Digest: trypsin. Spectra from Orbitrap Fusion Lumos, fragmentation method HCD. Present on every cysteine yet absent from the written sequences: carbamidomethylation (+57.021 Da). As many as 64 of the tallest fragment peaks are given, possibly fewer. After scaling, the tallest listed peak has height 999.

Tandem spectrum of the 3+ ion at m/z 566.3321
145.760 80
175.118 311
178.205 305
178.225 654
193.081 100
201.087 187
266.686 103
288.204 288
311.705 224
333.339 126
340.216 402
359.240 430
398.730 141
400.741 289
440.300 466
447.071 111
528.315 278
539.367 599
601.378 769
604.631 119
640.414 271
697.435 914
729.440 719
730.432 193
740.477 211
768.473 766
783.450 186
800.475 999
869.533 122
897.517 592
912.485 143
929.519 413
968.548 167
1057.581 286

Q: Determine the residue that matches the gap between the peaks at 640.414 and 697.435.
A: Gap 57.021: glycine (G), residue mass 57.021.

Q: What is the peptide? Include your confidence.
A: RIVAVTGAEAQK[GG]ALR [99%]

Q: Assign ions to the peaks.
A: 175.118 y1 | 201.087 internal AE | 288.204 y2 | 311.705 b6-H2O 2+ | 340.216 b7-H2O 2+ | 359.240 y3 | 400.741 y6 2+ | 440.300 b4 | 539.367 b5 | 601.378 y4 | 640.414 b6 | 697.435 b7 | 729.440 y5 | 740.477 a8 | 768.473 b8 | 783.450 y6-NH3 | 800.475 y6 | 897.517 b9 | 912.485 y7-NH3 | 929.519 y7 | 968.548 b10 | 1057.581 y9

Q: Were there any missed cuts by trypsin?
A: After R1; 1 in total.

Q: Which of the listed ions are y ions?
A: y1, y2, y3, y4, y5, y6, y7 and y9.

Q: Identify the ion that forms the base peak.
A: Ion y6 is the peak at m/z 800.475: the last 6 residues (AQKALR), charge 1+.